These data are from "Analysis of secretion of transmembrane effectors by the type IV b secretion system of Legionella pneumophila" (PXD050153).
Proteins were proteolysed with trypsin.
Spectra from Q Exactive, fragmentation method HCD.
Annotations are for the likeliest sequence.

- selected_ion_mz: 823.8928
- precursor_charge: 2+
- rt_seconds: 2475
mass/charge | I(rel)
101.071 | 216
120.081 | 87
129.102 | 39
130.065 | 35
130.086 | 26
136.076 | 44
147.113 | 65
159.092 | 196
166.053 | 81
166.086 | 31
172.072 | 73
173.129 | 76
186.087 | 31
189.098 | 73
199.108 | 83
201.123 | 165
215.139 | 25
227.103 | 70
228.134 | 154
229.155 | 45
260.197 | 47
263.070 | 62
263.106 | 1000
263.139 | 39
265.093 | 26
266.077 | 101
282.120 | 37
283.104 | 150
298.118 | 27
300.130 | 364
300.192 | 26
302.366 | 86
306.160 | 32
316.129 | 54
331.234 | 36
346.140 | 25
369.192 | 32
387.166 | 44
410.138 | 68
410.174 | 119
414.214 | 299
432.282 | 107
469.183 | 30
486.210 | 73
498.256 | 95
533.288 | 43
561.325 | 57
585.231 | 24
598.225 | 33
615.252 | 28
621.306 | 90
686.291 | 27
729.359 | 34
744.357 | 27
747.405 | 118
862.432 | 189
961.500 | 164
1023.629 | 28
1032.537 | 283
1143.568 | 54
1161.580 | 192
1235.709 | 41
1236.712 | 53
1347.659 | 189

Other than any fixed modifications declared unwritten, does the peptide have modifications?
Modifications to report: none.

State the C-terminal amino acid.
Lysine [K].

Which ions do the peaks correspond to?
101.071 Q immonium, 129.102 y1-H2O, 130.086 y1-NH3, 147.113 y1, 159.092 W immonium, 172.072 b2, 186.087 internal GQ, 260.197 y2, 282.120 b3-H2O, 283.104 b3-NH3, 298.118 internal WE-H2O, 300.130 b3, 316.129 internal WE, 331.234 y3, 387.166 internal WEA, 432.282 y4, 469.183 b4-NH3, 486.210 b4, 561.325 y5, 598.225 b5-NH3, 615.252 b5, 686.291 b6, 729.359 y12-H2O++, 747.405 y6, 862.432 y7, 961.500 y8, 1032.537 y9, 1143.568 y10-H2O, 1161.580 y10, 1347.659 y11

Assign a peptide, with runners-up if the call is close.
NGQWEAVDWETALK
P(correct): 0.99

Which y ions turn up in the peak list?
y1, y2, y3, y4, y5, y6, y7, y8, y9, y10 and y11.

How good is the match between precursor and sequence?
Error in ppm: -1.6 (calculated m/z 823.8941).

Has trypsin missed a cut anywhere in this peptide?
Zero.